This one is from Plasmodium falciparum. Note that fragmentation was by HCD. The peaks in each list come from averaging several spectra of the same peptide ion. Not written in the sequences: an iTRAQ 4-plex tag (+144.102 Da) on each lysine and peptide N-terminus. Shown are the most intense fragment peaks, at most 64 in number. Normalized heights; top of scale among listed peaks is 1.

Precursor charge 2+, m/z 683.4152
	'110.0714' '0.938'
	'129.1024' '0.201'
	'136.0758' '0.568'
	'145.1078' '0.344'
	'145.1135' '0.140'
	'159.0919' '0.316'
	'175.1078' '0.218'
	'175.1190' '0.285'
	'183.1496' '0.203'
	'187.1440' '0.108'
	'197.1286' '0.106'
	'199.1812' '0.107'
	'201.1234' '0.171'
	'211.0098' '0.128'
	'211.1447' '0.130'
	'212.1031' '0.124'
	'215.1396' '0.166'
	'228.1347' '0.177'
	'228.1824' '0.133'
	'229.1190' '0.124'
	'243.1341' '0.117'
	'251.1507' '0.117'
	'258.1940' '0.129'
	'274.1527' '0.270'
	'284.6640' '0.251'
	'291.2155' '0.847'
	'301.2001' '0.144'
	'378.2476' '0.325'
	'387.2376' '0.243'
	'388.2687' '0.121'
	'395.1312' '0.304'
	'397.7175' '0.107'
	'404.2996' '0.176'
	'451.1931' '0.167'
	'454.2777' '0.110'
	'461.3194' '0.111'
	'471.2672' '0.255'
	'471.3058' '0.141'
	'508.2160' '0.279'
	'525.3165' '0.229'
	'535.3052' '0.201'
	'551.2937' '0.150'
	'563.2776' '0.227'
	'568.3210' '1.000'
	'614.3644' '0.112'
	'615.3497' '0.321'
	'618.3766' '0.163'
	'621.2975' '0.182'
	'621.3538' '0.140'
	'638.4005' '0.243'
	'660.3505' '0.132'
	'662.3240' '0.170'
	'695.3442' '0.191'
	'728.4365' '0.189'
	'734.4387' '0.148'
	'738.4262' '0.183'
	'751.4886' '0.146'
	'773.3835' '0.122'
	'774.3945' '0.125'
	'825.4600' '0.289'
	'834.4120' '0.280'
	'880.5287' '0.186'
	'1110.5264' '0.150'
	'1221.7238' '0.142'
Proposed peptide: EIVEILFSK
Confidence: very high, 99%
Bonds covered: 8 of 8
Assigned peaks:
	'110.0714' '0.938' <?>
	'129.1024' '0.201' <?>
	'136.0758' '0.568' <?>
	'145.1078' '0.344' <cleaved tag>
	'145.1135' '0.140' <?>
	'159.0919' '0.316' <?>
	'175.1078' '0.218' <?>
	'175.1190' '0.285' <?>
	'183.1496' '0.203' <?>
	'187.1440' '0.108' <?>
	'197.1286' '0.106' <?>
	'199.1812' '0.107' <?>
	'201.1234' '0.171' <?>
	'211.0098' '0.128' <?>
	'211.1447' '0.130' <?>
	'212.1031' '0.124' <?>
	'215.1396' '0.166' <?>
	'228.1347' '0.177' <?>
	'228.1824' '0.133' <?>
	'229.1190' '0.124' <?>
	'243.1341' '0.117' <?>
	'251.1507' '0.117' <?>
	'258.1940' '0.129' <?>
	'274.1527' '0.270' <b1>
	'284.6640' '0.251' <?>
	'291.2155' '0.847' <y1>
	'301.2001' '0.144' <?>
	'378.2476' '0.325' <y2>
	'387.2376' '0.243' <b2>
	'388.2687' '0.121' <?>
	'395.1312' '0.304' <?>
	'397.7175' '0.107' <?>
	'404.2996' '0.176' <?>
	'451.1931' '0.167' <?>
	'454.2777' '0.110' <?>
	'461.3194' '0.111' <?>
	'471.2672' '0.255' <?>
	'471.3058' '0.141' <?>
	'508.2160' '0.279' <?>
	'525.3165' '0.229' <y3>
	'535.3052' '0.201' <?>
	'551.2937' '0.150' <?>
	'563.2776' '0.227' <?>
	'568.3210' '1.000' <?>
	'614.3644' '0.112' <?>
	'615.3497' '0.321' <b4>
	'618.3766' '0.163' <?>
	'621.2975' '0.182' <?>
	'621.3538' '0.140' <?>
	'638.4005' '0.243' <y4>
	'660.3505' '0.132' <?>
	'662.3240' '0.170' <?>
	'695.3442' '0.191' <?>
	'728.4365' '0.189' <b5>
	'734.4387' '0.148' <?>
	'738.4262' '0.183' <?>
	'751.4886' '0.146' <y5>
	'773.3835' '0.122' <?>
	'774.3945' '0.125' <?>
	'825.4600' '0.289' <?>
	'834.4120' '0.280' <?>
	'880.5287' '0.186' <y6>
	'1110.5264' '0.150' <?>
	'1221.7238' '0.142' <?>